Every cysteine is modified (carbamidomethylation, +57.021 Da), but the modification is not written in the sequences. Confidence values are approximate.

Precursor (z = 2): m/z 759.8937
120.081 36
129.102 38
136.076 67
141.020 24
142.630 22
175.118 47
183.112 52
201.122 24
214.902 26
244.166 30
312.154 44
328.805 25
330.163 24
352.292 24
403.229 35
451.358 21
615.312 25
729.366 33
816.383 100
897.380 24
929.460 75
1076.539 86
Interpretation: VTELFLSNPDEVR (99%)
Mods: none | Precursor error: +0.2 ppm | Protein's organism: Aspergillus brasiliensis | Order not fixed by the main ion series: V1-T2, P9-D10, E11-V12
Peaks accounted for: imm. F = 120.081, y1+ = 175.118, b2-H2O+ = 183.112, b2+ = 201.122, b3-H2O+ = 312.154, b3+ = 330.163, y3+ = 403.229, y5+ = 615.312, y6+ = 729.366, y7+ = 816.383, y8+ = 929.460, y9+ = 1076.539

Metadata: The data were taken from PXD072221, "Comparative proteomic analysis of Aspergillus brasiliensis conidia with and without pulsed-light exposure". Source organism: Aspergillus brasiliensis CBS 101740. The sample: strain: CBS 101740; material: conidia; treatment: untreated control; dose: 0 J/cm2. Digest: trypsin. Instrument | Q Exactive HF.